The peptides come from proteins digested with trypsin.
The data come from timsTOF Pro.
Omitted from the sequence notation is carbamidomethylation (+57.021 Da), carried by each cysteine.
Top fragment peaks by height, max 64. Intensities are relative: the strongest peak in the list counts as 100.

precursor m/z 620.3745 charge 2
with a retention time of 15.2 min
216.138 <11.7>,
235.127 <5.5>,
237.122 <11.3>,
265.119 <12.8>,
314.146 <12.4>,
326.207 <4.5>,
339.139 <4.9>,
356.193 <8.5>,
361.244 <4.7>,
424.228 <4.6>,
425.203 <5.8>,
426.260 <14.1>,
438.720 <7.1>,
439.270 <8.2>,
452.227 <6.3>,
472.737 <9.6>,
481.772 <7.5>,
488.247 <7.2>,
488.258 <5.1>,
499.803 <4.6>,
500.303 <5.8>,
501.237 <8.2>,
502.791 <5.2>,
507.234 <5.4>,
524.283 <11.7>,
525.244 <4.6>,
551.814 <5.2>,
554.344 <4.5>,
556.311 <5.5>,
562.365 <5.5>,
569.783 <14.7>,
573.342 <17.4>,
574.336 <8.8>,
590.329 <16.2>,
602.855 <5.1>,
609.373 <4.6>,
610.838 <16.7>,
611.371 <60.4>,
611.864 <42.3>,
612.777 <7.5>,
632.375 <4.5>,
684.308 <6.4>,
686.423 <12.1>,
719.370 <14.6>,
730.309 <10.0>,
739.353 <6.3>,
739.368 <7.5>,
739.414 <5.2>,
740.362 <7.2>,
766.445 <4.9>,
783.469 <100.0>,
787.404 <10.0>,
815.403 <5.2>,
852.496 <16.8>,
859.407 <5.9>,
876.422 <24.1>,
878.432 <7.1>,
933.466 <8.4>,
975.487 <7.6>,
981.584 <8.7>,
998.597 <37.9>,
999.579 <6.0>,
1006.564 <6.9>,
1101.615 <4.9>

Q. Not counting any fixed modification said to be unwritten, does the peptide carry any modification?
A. No modification to report.

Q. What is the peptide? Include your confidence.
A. QISKPLANQIK
Match probability: 99%

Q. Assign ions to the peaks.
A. 314.146 [int. ANQ]; 356.193 [int. NQI]; 439.270 [b4-H2O]; 481.772 [b9-H2O²⁺]; 499.803 [y9²⁺]; 500.303 [y9²⁺ isotope]; 524.283 [int. PLANQ]; 556.311 [y5-NH3]; 573.342 [y5]; 611.371 [precursor-H2O²⁺]; 611.864 [precursor-NH3²⁺]; 686.423 [y6]; 766.445 [y7-NH3]; 783.469 [y7]; 852.496 [b8]; 981.584 [y9-NH3]; 998.597 [y9]

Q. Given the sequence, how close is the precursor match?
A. The error is -0.2 ppm, given a calculated m/z of 620.3746.

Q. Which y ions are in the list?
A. y5, y6, y7 and y9.

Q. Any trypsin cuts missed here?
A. No missed sites.

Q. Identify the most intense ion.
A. m/z 783.469 = y7; the last 7 residues (PLANQIK), charge 1+.